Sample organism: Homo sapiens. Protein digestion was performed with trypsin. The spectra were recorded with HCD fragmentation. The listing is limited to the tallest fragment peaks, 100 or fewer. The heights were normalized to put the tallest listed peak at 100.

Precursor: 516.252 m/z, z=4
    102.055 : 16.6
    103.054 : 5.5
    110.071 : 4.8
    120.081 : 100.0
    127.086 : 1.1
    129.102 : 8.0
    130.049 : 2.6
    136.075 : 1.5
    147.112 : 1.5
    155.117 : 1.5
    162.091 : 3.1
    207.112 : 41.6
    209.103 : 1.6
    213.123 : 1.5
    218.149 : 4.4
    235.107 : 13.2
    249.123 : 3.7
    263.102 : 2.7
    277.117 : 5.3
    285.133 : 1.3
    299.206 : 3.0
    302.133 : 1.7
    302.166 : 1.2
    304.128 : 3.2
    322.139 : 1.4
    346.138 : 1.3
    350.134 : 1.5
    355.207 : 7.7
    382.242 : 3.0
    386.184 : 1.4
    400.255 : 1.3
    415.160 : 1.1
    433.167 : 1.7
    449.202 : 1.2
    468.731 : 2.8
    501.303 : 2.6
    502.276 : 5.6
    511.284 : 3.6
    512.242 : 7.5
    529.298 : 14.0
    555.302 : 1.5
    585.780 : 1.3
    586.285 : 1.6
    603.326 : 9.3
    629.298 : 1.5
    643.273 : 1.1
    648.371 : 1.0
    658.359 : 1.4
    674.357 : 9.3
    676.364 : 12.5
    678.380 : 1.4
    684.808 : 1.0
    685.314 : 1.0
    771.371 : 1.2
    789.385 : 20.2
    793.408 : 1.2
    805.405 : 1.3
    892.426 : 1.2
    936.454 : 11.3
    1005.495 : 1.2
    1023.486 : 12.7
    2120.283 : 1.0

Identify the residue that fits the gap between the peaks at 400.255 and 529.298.
That is a gap of 129.043, so it matches glutamate (E) (residue mass 129.043).

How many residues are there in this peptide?
The peptide is 18 residues long.

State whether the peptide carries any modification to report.
No, none.

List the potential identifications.
KVATEFESFSFDATFHAK
Conf.: 99%
Alternatives: none

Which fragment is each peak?
* 147.112 = y1
* 218.149 = y2
* 355.207 = y3
* 502.276 = y4
* 603.326 = y5
* 302.166 = y5^2+
* 674.357 = y6
* 789.385 = y7
* 936.454 = y8
* 468.731 = y8^2+
* 1023.486 = y9
* 512.242 = y9^2+
* 585.780 = y10^2+
* 629.298 = y11^2+
* 299.206 = b3
* 400.255 = b4
* 529.298 = b5
* 676.364 = b6
* 805.405 = b7
* 129.102 = y1-H2O
* 771.371 = y7-H2O
* 684.808 = y12-H2O^2+
* 382.242 = b4-H2O
* 511.284 = b5-H2O
* 658.359 = b6-H2O
* 501.303 = a5
* 648.371 = a6
* 207.112 = int SF-CO
* 209.103 = int HA
* 235.107 = int SF
* 249.123 = int TF
* 263.102 = int FD
* 277.117 = int EF
* 285.133 = int FH
* 302.133 = int ATE
* 304.128 = int SFS-H2O
* 322.139 = int SFS
* 350.134 = int SFD
* 386.184 = int TFH
* 449.202 = int ATEF
* 102.055 = immonium E
* 110.071 = immonium H
* 120.081 = immonium F
* 586.285 = y10^2+ iso1
* 685.314 = y12-H2O^2+ iso1